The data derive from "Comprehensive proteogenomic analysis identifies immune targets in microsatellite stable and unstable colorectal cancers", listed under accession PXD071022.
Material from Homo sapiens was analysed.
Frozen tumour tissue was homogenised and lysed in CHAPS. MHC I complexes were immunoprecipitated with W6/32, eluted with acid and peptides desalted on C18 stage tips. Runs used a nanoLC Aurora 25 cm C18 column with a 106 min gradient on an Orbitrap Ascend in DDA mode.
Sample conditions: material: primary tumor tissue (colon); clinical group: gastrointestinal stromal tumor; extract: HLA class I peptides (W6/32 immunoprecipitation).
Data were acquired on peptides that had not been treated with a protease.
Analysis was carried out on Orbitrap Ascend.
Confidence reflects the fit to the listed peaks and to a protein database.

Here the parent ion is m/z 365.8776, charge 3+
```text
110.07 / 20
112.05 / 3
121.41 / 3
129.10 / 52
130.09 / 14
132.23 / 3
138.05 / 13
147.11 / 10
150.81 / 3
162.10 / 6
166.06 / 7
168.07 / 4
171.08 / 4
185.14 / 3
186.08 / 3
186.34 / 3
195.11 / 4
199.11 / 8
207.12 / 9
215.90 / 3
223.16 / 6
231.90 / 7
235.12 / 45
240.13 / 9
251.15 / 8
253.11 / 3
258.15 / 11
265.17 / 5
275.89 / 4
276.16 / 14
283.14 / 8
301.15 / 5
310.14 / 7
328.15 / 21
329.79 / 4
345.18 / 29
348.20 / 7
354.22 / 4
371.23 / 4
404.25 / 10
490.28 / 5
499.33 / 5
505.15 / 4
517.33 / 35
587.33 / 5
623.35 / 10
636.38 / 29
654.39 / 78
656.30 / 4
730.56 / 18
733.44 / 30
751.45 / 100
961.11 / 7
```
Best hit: KTDPHIKEK (prob. 0.99)
Monoisotopic mass: 1094.6084 Da | Precursor mass error: +2.3 ppm | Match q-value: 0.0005 | Source protein: Armadillo repeat-containing X-linked protein 2 (ARMCX2, Q7L311) | Location: 439-447 | Protein's organism: Homo sapiens | Observed mass: 1094.611 Da
What each peak is:
y(1)	147.11
y(2)	276.16
y(3)	404.25
y(4)	517.33
y(5)	654.39
y(6)	751.45
b(3)	345.18
y(1)-H2O	129.10
y(1)-NH3	130.09
y(2)-H2O	258.15
y(4)-H2O	499.33
y(5)-H2O	636.38
y(6)-H2O	733.44
b(3)-NH3	328.15
int(PH-CO)	207.12
int(HI-CO)	223.16
int(PH)	235.12
int(HI)	251.15
int(PHI)	348.20
int(IKE)	371.23
immonium H	110.07